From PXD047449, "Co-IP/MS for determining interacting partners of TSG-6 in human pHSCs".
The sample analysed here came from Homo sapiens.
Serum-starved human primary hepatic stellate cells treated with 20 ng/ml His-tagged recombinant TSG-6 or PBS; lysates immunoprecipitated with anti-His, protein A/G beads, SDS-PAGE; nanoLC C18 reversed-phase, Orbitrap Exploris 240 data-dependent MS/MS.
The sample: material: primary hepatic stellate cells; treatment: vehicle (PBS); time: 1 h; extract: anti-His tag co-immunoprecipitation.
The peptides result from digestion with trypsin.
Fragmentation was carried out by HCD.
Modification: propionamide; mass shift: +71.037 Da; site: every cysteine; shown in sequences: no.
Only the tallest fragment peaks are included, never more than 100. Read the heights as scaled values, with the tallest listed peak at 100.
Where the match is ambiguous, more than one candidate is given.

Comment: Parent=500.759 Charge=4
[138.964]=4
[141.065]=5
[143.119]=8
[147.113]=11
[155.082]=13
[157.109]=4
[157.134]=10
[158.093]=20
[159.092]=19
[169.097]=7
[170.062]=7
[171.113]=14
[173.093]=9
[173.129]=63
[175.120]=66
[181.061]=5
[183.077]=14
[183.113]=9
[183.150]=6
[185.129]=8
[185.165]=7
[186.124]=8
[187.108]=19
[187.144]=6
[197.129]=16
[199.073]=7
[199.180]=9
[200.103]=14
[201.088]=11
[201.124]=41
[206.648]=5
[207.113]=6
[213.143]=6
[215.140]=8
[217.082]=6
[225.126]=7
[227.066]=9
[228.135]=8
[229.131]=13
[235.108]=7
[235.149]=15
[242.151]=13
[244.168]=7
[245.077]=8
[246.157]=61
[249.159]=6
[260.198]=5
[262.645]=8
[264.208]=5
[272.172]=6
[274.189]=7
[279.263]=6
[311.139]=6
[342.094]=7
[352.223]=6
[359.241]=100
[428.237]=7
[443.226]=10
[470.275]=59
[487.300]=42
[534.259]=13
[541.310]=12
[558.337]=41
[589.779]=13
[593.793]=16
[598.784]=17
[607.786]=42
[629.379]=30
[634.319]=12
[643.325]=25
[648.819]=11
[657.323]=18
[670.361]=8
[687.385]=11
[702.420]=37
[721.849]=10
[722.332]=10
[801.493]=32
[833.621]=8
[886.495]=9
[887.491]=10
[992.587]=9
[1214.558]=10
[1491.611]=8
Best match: EDDEKRIQAEVEAQLAR (0.99)
Monoisotopic mass: 1998.9970 Da | Matched intensity: 50% | Cleavages seen: 8 of 16 | Protein: Unconventional myosin-VI (MYO6, Q9UM54) | Location: 975-991 | Stretches of unproven order: E1-D2, D3-E10
Annotation: 359.241 (y3+) | 175.120 (y1+) | 246.157 (y2+) | 470.275 (y4-NH3+) | 487.300 (y4+) | 607.786 (b10++) | 558.337 (y5+) | 158.093 (y1-NH3+) | 657.323 (b11++) | 598.784 (b10-H2O++) | 200.103 (int(QA)) | 183.077 (int(AE-H2O)) | 242.151 (int(IQ)) | 229.131 (y2-NH3+) | 534.259 (b9-H2O++) | 541.310 (y5-NH3+) | 201.088 (int(AE)) | 687.385 (y6+) | 721.849 (b12++) | 1214.558 (b10+) | 157.134 (int(LA-CO)) | 173.093 (int(AE-CO)) | 227.066 (b2-H2O+) | 185.129 (int(LA)) | 245.077 (b2+) | 670.361 (y6-NH3+) | 342.094 (b3-H2O+) | 217.082 (a2+) | 157.109 (y1-H2O+)